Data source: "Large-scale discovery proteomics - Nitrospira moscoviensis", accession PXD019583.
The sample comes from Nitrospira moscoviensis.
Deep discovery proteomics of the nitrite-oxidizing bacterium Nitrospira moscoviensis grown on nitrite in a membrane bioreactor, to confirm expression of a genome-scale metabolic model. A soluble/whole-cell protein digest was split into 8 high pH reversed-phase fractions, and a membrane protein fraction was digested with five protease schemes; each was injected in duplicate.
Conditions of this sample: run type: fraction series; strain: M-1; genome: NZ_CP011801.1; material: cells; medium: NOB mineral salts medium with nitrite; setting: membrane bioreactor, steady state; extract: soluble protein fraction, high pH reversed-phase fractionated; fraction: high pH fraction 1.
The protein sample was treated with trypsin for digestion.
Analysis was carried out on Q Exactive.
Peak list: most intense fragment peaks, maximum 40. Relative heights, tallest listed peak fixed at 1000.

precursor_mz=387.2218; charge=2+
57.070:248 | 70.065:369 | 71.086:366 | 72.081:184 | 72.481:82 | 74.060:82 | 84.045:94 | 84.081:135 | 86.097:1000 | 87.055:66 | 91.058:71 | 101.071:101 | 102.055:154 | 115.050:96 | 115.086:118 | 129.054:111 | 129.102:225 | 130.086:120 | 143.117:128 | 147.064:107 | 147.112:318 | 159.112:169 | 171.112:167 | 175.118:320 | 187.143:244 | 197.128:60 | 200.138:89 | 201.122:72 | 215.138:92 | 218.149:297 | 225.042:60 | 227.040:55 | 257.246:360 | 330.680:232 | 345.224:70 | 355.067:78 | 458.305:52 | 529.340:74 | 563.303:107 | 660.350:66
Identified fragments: 147.112 is y1; 563.303 is y5; 660.350 is y6; 330.680 is y6^2; 129.102 is y1-H2O; 130.086 is y1-NH3; 70.065 is Imm-P; 72.081 is Imm-V; 74.060 is Imm-T; 84.045 is Imm-E-H2O; 84.081 is Imm-K-NH3; 86.097 is Imm-L/I; 102.055 is Imm-E
Best hit: LPTESVK, 0.90
Modified residues: none | Precursor mass error: -5.2 ppm | Backbone bonds with an ion: 3 of 6 | Protein: Translation initiation factor IF-2 (infB, A0A0K2GJQ7) | Residues: 659-665